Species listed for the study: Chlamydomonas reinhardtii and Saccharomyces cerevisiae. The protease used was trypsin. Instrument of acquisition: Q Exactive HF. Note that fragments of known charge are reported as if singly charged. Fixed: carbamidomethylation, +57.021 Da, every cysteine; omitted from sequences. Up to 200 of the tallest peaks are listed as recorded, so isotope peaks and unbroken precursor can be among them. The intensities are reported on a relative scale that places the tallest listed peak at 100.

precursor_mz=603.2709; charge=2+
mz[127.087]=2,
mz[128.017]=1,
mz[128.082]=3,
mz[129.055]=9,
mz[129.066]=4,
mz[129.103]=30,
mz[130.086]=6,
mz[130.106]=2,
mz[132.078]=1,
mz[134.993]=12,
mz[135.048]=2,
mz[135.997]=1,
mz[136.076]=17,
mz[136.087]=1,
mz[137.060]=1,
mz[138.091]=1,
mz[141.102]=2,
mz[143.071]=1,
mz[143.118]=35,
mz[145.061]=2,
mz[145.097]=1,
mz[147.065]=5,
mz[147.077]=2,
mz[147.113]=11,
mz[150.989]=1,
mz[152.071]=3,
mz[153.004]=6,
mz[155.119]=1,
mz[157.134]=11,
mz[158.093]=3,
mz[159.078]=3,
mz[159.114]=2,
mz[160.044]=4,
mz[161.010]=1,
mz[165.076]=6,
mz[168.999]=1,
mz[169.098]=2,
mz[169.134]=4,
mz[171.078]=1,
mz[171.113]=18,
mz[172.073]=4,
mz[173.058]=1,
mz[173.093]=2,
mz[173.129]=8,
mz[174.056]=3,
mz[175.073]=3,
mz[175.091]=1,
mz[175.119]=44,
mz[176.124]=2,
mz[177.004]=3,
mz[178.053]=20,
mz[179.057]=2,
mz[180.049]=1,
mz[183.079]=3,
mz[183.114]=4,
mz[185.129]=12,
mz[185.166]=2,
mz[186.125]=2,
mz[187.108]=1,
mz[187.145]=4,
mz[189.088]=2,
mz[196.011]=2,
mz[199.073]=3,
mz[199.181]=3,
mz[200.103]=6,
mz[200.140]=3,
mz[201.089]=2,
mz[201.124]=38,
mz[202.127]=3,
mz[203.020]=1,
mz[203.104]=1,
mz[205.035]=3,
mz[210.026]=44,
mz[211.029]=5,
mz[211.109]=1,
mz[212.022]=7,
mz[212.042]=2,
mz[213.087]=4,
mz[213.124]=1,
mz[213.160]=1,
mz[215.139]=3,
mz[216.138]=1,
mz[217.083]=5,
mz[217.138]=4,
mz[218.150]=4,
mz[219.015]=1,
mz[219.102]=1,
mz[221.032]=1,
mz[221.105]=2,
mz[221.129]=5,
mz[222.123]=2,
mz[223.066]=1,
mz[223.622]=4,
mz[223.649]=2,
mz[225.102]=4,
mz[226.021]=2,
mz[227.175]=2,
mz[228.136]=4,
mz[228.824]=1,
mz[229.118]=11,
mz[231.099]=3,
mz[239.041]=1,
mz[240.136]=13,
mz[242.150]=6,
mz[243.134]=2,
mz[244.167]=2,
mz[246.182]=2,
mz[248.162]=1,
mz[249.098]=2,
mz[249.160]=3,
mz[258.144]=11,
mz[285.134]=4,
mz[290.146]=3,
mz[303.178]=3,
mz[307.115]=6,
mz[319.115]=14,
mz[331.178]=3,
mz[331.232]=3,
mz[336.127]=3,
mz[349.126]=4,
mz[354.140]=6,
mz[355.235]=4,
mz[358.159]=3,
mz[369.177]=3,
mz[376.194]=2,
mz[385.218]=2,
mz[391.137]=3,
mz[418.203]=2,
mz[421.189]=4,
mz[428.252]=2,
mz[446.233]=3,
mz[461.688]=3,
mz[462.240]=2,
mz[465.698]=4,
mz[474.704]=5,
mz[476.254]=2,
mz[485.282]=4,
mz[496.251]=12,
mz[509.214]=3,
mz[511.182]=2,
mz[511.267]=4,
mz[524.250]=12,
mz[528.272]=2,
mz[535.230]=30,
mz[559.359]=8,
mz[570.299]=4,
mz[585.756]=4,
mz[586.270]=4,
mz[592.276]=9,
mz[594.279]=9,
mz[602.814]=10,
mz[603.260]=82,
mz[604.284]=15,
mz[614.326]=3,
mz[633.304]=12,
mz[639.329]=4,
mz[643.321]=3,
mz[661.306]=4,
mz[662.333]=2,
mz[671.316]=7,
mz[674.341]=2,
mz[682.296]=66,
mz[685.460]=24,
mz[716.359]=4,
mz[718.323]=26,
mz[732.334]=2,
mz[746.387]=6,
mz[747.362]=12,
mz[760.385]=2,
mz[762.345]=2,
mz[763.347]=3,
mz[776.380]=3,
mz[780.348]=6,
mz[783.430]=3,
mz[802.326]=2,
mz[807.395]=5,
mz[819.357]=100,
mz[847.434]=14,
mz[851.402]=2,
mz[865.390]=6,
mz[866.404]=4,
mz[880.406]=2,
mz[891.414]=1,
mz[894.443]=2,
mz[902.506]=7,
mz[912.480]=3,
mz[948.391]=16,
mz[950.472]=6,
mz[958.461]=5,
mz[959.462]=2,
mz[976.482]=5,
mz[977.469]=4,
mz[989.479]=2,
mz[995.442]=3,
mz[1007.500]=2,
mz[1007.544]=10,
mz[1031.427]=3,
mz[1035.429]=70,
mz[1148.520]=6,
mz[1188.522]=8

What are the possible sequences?
GLSEHFNMDR (confidence 99%)

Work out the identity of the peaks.
143.12 is a2, 158.09 is y1-17, 171.11 is b2, 173.13 is int. LS-28, 175.12 is y1, 176.12 is y1 M+1, 183.11 is int. LS-18, 189.09 is int. SE-28, 199.07 is int. SE-18, 201.12 is int. LS, 202.13 is int. LS M+1, 217.08 is int. SE, 240.14 is b3-18, 258.14 is b3, 285.13 is int. HF, 290.15 is y2, 354.14 is int. SEH, 369.18 is b4-18, 421.19 is y3, 465.70 is y7-18(2+), 474.70 is y7(2+), 496.25 is a5, 509.21 is y8-18(2+), 524.25 is b5, 535.23 is y4, 643.32 is a6, 671.32 is b6, 682.30 is y5, 802.33 is y6-17, 819.36 is y6, 948.39 is y7, 1031.43 is b9, 1035.43 is y8, 1148.52 is y9